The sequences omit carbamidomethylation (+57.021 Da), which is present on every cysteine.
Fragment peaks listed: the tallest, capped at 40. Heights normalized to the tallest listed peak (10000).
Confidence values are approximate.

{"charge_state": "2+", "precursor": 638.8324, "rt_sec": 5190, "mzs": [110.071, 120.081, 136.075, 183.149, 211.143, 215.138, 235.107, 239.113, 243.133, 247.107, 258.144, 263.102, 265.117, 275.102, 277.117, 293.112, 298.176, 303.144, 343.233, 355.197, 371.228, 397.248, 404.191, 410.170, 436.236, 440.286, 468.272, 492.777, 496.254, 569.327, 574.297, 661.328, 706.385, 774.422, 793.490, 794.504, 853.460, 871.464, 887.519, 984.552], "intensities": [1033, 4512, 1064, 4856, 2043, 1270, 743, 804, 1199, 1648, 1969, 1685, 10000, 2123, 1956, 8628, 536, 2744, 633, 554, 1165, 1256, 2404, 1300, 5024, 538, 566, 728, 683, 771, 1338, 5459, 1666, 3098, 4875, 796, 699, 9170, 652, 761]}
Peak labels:
ion	m/z
y2 +HF	303.144
y3 +T	404.191
y5 +GI	574.297
y6 +S	661.328
y8 +PI	871.464
y8^2	436.236
y9 +L	984.552
y9^2	492.777
b2 +EY	293.112
y8-H2O	853.460
b2-H2O	275.102
a2	265.117
int(LP-CO)	183.149
int(LP)	211.143
int(IT)	215.138
int(TH)	239.113
int(ISG)	258.144
int(PIS)	298.176
int(PISG)	355.197
int(ISGI)	371.228
int(PISGIT)	569.327
imm(H)	110.071
imm(F)	120.081
imm(Y)	136.075
Top candidate: EYLPISGITHF - very high
PTMs: none | Monoisotopic mass: 1275.6499 Da | Precursor error: +0.2 ppm | Intensity explained: 75% | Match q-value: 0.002 | From protein: Aspartate aminotransferase (AXG93_3384s1440, A0A176WEN9) | Observed mass: 1275.650 Da

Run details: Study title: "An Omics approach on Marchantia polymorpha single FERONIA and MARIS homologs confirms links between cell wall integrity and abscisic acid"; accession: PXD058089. The sample is from Marchantia polymorpha. Sample details: run type: fraction series; material: thallus with rhizoids; pooled conditions: Tak-1, Tak-2, Mpfer-1, Mpmri-1; extract: strong cation exchange fractionation; fraction: SCX fraction 7. Cleavage enzyme: trypsin. These are HCD spectra acquired on Q Exactive Plus.